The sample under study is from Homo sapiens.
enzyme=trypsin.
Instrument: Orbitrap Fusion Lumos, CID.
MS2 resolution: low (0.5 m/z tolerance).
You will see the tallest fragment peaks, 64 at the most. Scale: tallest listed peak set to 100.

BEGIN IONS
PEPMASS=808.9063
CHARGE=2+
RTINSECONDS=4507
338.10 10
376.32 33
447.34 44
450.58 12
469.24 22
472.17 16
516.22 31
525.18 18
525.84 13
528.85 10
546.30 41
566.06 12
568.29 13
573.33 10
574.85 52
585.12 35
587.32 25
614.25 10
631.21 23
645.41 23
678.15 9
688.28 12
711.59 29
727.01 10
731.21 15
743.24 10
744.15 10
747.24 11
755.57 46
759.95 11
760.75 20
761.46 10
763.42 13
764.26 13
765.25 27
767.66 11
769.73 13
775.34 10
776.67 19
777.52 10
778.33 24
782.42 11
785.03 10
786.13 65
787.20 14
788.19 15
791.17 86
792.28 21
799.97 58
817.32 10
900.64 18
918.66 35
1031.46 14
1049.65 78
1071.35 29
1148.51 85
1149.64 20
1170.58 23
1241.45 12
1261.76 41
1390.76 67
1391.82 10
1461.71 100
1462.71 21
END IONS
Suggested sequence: (+229.16)-LESEETMVLEAH
Conf.: firm
Not ruled out: none found
Modified residues: a TMT 6/10/11-plex tag on the N-terminus | Elemental formula: C66[13C]4H114N15[15N]O25S | Monoisotopic mass: 1615.7966 Da | Precursor error: +0.9 ppm | Intensity explained: 39% | Cleavages seen: 9 of 11 | Neutral mass: 1615.798 Da | Specificity: one end was not made by the enzyme | Residues whose order the peaks leave open: L1-E2, S3-E4
Annotation: y4 at 469.24; y5 at 568.29; y10^2+ at 573.33; b2 at 472.17; b4 at 688.28; b5 at 817.32; b6 at 918.66; b7 at 1049.65; b8 at 1148.51; b9 at 1261.76; b10 at 1390.76; b11 at 1461.71; y3-18 at 338.10; y7-18 at 782.42; b7-18 at 1031.46; prec-18^2+ at 799.97; b8 13C at 1149.64; b10 13C at 1391.82; b11 13C at 1462.71